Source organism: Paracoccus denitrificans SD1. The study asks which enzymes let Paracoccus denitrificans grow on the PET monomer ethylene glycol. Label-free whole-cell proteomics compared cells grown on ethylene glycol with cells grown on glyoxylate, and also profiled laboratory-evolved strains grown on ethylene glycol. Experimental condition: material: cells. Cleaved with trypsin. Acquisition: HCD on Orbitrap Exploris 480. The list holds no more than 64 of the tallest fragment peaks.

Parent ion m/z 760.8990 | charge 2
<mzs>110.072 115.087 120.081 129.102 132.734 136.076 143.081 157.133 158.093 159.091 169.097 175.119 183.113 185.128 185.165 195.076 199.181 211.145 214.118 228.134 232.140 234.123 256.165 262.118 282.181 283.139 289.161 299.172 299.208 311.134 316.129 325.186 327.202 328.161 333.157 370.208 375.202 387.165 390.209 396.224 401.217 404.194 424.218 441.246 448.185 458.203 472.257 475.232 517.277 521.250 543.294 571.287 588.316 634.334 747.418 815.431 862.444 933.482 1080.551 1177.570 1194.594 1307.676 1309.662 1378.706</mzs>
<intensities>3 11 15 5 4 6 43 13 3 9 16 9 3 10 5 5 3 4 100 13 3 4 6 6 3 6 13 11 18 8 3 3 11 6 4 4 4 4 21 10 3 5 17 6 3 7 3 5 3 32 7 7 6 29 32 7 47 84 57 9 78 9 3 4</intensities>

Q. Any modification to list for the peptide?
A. No, nothing to report.

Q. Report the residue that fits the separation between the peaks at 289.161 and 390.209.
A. Gap 101.048: threonine (T), residue mass 101.048.

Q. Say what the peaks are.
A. 115.087 a(2); 120.081 immonium F; 143.081 b(2); 157.133 int AL-CO; 158.093 y(1)-NH3; 175.119 y(1); 185.128 int AL; 214.118 b(3); 228.134 int LN; 232.140 y(2); 234.123 int NF-CO; 256.165 int AAL; 262.118 int NF; 289.161 y(3); 299.172 int ALN; 299.208 a(4); 327.202 b(4); 333.157 int NFA; 370.208 int AALN; 375.202 int LNF; 390.209 y(4); 424.218 b(5)-NH3; 441.246 b(5); 448.185 int NFAD; 521.250 y(5); 571.287 b(6)-NH3; 588.316 b(6); 634.334 y(6); 747.418 y(7); 862.444 y(8); 933.482 y(9); 1080.551 y(10); 1177.570 y(11)-NH3; 1194.594 y(11); 1307.676 y(12); 1378.706 y(13)

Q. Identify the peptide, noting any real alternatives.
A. AAALNFADLLMTGGR (confidence 99%)

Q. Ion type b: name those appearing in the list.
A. b2, b3, b4, b5 and b6.

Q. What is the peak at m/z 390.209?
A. m/z 390.209 represents y(4), namely the last 4 residues (TGGR), charge 1+.